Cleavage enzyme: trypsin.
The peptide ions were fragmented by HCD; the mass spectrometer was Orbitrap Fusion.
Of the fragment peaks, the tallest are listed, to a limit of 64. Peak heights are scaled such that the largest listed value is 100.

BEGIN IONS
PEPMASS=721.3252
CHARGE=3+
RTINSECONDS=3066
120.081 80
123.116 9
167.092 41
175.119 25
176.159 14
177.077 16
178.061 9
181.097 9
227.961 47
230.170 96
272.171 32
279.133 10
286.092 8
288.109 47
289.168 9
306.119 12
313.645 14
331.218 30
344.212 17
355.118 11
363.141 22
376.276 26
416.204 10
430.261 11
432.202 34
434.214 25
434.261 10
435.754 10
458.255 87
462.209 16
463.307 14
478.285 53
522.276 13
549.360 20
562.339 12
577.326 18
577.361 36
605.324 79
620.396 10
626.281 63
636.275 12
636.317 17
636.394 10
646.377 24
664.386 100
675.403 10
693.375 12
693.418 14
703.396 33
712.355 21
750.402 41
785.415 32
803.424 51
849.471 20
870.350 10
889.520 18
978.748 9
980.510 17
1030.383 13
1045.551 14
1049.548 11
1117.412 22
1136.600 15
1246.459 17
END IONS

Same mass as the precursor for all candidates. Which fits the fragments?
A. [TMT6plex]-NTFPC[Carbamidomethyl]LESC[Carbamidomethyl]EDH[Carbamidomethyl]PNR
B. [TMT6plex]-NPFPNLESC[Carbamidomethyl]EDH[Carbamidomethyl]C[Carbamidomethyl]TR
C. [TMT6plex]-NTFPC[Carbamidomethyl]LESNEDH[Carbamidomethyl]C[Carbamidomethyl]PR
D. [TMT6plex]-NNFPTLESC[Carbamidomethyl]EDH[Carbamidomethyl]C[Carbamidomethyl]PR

Answer: D ([TMT6plex]-NNFPTLESC[Carbamidomethyl]EDH[Carbamidomethyl]C[Carbamidomethyl]PR). The b and y ion matches total 2 for A, 2 for B, 7 for C and 14 for D.

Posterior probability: 90%
Explained peaks:
120.081 immonium F
175.119 y1+
230.170 intact tag
272.171 y2+
313.645 y4++
344.212 b1+
430.261 a2+
432.202 y3+
458.255 b2+
577.326 a3+
605.324 b3+
626.281 y4+
785.415 b5-H2O+
803.424 b5+
870.350 y6+
1030.383 y7+
1045.551 b7+
1117.412 y8+
1246.459 y9+